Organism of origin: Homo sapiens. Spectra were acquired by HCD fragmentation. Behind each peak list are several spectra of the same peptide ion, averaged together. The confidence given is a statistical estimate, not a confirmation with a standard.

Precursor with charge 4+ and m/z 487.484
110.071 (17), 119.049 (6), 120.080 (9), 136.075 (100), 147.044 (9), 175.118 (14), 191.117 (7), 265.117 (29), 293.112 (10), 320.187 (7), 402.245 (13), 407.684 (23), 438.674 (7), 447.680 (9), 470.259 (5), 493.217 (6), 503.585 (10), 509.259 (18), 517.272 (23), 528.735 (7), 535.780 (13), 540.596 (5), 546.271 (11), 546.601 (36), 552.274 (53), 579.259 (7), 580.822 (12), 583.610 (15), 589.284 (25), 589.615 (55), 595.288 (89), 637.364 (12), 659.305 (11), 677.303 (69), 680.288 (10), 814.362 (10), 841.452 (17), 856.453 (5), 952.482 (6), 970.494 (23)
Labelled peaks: 110.071 -> H immonium; 136.075 -> Y immonium; 175.118 -> y1; 265.117 -> a2; 293.112 -> b2; 402.245 -> y3; 407.684 -> y6++; 493.217 -> y8++; 509.259 -> y13+++; 517.272 -> y4; 528.735 -> y9++; 552.274 -> y14+++; 579.259 -> y10++; 595.288 -> y15+++; 677.303 -> y5; 814.362 -> y6
Interpretation: YEELRVTAGNHC[Carbamidomethyl]DNLR
Probability correct: 99%
Could also be: none close
Mods: carbamidomethylation on C12
Molecular formula: C80H127N27O28S
Backbone bonds with an ion: 11 of 15
Source protein: Keratin, type II cuticular Hb2 (KRT82, Q9NSB4)
Location: 315-330
Species: Homo sapiens
Order taken from the database: L4-V6, G9-N10, N14-L15